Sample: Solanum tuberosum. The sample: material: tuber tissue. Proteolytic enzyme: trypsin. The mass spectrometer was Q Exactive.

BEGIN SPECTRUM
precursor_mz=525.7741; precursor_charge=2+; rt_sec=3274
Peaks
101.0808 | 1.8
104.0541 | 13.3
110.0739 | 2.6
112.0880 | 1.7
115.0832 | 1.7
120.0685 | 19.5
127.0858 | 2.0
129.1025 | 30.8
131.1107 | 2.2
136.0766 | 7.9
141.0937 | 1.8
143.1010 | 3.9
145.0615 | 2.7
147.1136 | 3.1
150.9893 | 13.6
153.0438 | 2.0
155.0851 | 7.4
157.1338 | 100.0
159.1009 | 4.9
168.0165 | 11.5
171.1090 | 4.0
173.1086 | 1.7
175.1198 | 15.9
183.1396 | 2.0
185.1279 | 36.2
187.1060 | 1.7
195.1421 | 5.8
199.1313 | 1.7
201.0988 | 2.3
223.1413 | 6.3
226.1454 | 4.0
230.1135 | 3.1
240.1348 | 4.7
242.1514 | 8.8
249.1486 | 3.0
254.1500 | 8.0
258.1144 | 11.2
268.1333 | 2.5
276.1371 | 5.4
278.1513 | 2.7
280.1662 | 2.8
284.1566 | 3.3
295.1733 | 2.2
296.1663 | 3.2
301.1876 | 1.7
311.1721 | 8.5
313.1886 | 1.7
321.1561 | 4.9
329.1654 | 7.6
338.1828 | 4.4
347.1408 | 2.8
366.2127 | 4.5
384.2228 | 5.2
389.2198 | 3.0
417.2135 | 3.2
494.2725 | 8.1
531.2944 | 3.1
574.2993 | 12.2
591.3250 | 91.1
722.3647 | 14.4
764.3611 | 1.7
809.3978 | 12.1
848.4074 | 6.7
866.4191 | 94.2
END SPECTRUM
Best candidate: ALGSMPGVYR
P(correct): 0.99
Mods: none; Formula: C46H75N13O13S; Bond coverage: 7 of 9; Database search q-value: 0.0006; Observed mass: 1049.534 Da; Residues the ladder does not order: A1-L2, G7-V8
Ion assignments: {"175.12": "y1", "338.18": "y2", "494.27": "y4", "591.33": "y5", "296.17": "y5++", "722.36": "y6", "809.40": "y7", "866.42": "y8", "185.13": "b2", "242.15": "b3", "321.16": "y2-NH3", "574.30": "y5-NH3", "848.41": "y8-H2O", "311.17": "b4-H2O", "157.13": "a2", "145.06": "GS internal", "254.15": "PGV internal", "417.21": "PGVY internal", "104.05": "M immonium", "112.09": "R-NH3 immonium", "136.08": "Y immonium"}